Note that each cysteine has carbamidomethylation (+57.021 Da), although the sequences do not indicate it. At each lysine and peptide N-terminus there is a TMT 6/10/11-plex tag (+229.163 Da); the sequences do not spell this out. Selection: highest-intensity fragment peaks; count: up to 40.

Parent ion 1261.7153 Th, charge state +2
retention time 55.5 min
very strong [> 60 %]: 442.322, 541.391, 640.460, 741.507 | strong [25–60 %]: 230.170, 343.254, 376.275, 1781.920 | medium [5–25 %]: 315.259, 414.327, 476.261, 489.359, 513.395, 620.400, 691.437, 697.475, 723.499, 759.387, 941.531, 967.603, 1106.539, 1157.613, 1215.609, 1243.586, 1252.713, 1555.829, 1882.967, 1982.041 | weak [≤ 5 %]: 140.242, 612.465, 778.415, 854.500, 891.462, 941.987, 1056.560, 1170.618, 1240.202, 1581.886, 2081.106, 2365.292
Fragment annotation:
230.17: tag ion
315.26: a1
343.25: b1
376.28: y1
414.33: a2
442.32: b2
489.36: y2
513.40: a3
541.39: b3
612.47: a4
620.40: y3
640.46: b4
691.44: y4
723.50: b5-H2O
741.51: b5
778.42: y12^2
854.50: y5
891.46: y14^2
941.53: y6
941.99: y15^2
967.60: b7
1056.56: y7
1157.61: y8
1555.83: y12
1581.89: b13
1781.92: y14
1882.97: y15
1982.04: y16
2081.11: y17
Top candidate: LVVVTPEPTSLTDSYAMIK
How sure: 99%
Could also be: none found
PTMs: only the fixed ones
Molecular formula: C109[13C]8H194N22[15N]2O34S
Mass error: +1.6 ppm
Intensity explained: 89%
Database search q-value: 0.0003
Organism: Oceanidesulfovibrio marinus
Precursor neutral mass: 2521.416 Da

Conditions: Organism: Oceanidesulfovibrio marinus. Experimental condition: run type: fraction series; strain: CS1; material: cells. The proteins were cleaved with trypsin. Mass spectrometer: Q Exactive Plus. Fragmentation method: HCD.